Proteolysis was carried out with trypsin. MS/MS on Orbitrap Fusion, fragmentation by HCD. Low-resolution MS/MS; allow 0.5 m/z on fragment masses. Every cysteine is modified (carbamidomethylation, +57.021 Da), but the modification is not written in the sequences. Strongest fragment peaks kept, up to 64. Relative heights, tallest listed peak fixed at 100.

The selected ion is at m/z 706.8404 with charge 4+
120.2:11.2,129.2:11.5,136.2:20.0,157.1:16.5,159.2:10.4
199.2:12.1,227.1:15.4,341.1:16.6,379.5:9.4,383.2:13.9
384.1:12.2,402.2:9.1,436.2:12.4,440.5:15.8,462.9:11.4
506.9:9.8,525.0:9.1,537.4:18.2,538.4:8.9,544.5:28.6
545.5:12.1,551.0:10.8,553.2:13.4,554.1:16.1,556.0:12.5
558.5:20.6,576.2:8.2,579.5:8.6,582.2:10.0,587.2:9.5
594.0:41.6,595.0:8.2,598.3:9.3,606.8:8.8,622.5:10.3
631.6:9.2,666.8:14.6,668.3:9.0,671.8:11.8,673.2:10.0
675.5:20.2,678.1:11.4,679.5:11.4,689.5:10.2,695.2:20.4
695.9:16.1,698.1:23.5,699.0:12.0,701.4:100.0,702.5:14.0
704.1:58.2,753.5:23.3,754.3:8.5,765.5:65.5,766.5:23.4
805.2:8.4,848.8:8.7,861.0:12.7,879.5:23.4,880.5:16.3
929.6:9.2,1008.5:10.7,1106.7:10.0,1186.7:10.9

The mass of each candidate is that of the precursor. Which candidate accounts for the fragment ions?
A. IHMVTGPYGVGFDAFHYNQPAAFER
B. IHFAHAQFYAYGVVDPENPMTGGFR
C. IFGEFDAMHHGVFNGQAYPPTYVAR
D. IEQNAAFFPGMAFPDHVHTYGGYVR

Which one? B, IHFAHAQFYAYGVVDPENPMTGGFR.

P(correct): 99%
Ions assigned:
- y4, 436.2
- y5, 537.4
- y6, 668.3
- y7, 765.5
- y8, 879.5
- y8 2+, 440.5
- y9, 1008.5
- b9 2+, 558.5
- b10, 1186.7
- b10 2+, 594.0
- b11 2+, 675.5
- b12 2+, 704.1
- b13 2+, 753.5
- y1-H2O, 157.1
- immonium F, 120.2
- immonium Y, 136.2
- y7 iso1, 766.5
- y8 iso1, 880.5